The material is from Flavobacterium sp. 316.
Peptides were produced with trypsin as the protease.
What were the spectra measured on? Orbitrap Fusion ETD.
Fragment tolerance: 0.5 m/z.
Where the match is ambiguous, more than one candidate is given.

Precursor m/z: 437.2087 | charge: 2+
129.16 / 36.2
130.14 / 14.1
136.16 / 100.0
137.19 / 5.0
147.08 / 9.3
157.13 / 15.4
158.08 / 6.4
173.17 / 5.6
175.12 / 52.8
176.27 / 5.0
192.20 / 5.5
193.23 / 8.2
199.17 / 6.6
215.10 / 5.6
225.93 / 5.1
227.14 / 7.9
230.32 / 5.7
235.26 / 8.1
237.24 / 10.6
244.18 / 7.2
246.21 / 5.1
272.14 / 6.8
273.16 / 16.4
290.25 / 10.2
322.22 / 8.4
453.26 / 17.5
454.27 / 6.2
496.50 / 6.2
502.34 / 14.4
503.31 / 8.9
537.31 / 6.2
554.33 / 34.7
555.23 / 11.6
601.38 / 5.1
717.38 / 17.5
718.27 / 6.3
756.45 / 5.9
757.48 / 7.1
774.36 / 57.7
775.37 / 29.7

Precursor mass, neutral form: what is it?
872.403 Da, found by subtracting 1.00728 from the m/z and multiplying the difference by 2.

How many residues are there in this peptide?
Peptide length = 7 residues.

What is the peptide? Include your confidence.
VGYTYDR 0.99

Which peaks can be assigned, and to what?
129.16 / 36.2 [a2]
130.14 / 14.1 [unassigned]
136.16 / 100.0 [Imm-Y]
137.19 / 5.0 [unassigned]
147.08 / 9.3 [unassigned]
157.13 / 15.4 [b2]
158.08 / 6.4 [unassigned]
173.17 / 5.6 [unassigned]
175.12 / 52.8 [y1]
176.27 / 5.0 [unassigned]
192.20 / 5.5 [unassigned]
193.23 / 8.2 [unassigned]
199.17 / 6.6 [unassigned]
215.10 / 5.6 [unassigned]
225.93 / 5.1 [unassigned]
227.14 / 7.9 [unassigned]
230.32 / 5.7 [unassigned]
235.26 / 8.1 [unassigned]
237.24 / 10.6 [unassigned]
244.18 / 7.2 [unassigned]
246.21 / 5.1 [unassigned]
272.14 / 6.8 [y2-H2O]
273.16 / 16.4 [y2-NH3]
290.25 / 10.2 [y2]
322.22 / 8.4 [unassigned]
453.26 / 17.5 [y3]
454.27 / 6.2 [y3 isotope]
496.50 / 6.2 [unassigned]
502.34 / 14.4 [unassigned]
503.31 / 8.9 [unassigned]
537.31 / 6.2 [y4-NH3]
554.33 / 34.7 [y4]
555.23 / 11.6 [y4 isotope]
601.38 / 5.1 [unassigned]
717.38 / 17.5 [y5]
718.27 / 6.3 [y5 isotope]
756.45 / 5.9 [y6-H2O]
757.48 / 7.1 [unassigned]
774.36 / 57.7 [y6]
775.37 / 29.7 [y6 isotope]

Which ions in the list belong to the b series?
b2.